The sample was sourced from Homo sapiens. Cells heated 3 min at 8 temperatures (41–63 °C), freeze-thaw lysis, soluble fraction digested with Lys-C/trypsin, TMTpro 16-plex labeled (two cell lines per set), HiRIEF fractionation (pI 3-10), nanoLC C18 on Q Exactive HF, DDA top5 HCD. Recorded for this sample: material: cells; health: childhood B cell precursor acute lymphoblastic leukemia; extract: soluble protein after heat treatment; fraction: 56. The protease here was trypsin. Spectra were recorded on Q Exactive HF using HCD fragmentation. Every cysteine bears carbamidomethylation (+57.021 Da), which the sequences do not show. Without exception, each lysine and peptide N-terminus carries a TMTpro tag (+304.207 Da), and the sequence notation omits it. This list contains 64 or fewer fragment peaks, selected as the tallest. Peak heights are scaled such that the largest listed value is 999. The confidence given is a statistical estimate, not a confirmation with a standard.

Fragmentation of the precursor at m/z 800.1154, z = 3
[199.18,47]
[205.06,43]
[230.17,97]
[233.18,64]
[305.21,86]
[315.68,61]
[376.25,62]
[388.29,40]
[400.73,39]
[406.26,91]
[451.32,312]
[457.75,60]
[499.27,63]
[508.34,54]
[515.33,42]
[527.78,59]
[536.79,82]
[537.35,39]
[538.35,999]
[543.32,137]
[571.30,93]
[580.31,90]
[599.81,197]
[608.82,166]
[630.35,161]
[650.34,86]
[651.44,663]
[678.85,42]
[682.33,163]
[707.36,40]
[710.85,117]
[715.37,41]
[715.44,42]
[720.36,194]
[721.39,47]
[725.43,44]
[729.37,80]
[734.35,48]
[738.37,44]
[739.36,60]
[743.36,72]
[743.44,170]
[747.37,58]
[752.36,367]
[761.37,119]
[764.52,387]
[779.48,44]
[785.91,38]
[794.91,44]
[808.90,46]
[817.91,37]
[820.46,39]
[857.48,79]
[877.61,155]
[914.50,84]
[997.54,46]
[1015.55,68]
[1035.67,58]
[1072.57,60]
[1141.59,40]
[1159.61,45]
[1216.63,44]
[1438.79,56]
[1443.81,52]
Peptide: THSLGGGTGSGM[+15.9949]GTLLISK
Probability: 0.50
Next best: THSLGGGTGSGM[+15.9949]GTLLLSK (0.50)
Precursor neutral mass: 2397.324 Da
Labelled peaks for the first candidate:
int(GM[+15.9949]) 205.06
tag ion 305.21
b3²⁺ 315.68
b5²⁺ 400.73
b1 406.26
y1 451.32
b7²⁺ 457.75
b8-H2O²⁺ 499.27
a2 515.33
b9-H2O²⁺ 527.78
b9²⁺ 536.79
y2 538.35
b2 543.32
b10-H2O²⁺ 571.30
b10²⁺ 580.31
b11-H2O²⁺ 599.81
b11²⁺ 608.82
b3 630.35
y3 651.44
b12²⁺ 682.33
b13²⁺ 710.85
a4 715.44
b4-H2O 725.43
b4 743.44
b14-H2O²⁺ 752.36
b14²⁺ 761.37
y4 764.52
b15-H2O²⁺ 808.90
b15²⁺ 817.91
b6 857.48
y5 877.61
b7 914.50
b8-H2O 997.54
b8 1015.55
y7 1035.67
b9 1072.57
b10-H2O 1141.59
b10 1159.61
b11 1216.63